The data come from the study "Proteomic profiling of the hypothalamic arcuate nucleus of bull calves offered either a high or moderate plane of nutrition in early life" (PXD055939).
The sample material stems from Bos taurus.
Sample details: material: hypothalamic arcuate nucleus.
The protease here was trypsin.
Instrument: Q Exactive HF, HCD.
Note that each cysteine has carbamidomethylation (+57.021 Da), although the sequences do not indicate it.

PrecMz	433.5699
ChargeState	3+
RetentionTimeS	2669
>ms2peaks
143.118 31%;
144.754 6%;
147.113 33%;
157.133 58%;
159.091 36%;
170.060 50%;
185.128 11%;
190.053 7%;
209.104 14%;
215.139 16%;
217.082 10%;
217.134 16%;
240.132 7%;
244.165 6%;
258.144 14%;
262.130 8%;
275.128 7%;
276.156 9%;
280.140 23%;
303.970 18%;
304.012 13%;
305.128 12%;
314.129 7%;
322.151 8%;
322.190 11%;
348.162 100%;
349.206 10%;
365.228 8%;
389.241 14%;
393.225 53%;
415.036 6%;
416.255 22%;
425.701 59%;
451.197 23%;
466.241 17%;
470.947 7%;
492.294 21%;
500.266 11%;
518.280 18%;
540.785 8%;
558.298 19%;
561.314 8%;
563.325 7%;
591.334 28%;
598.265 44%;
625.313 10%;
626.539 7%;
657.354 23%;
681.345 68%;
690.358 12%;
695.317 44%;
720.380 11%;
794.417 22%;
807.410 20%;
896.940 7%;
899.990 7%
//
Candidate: HAALVSELETTK
Confidence in the match: high, 99%
Mods: none; Mass error: +0.1 ppm; Matched intensity: 22%; Backbone bonds with an ion: 8 of 11; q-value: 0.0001; Species: Bos taurus; Neutral mass: 1297.688 Da
Fragment matches: 147.113 (y(1)), 349.206 (y(3)), 591.334 (y(5)), 720.380 (y(6)), 807.410 (y(7)), 209.104 (b(2)), 280.140 (b(3)), 393.225 (b(4)), 492.294 (b(5)), 262.130 (b(3)-H2O), 561.314 (b(6)-H2O), 690.358 (b(7)-H2O), 365.228 (a(4))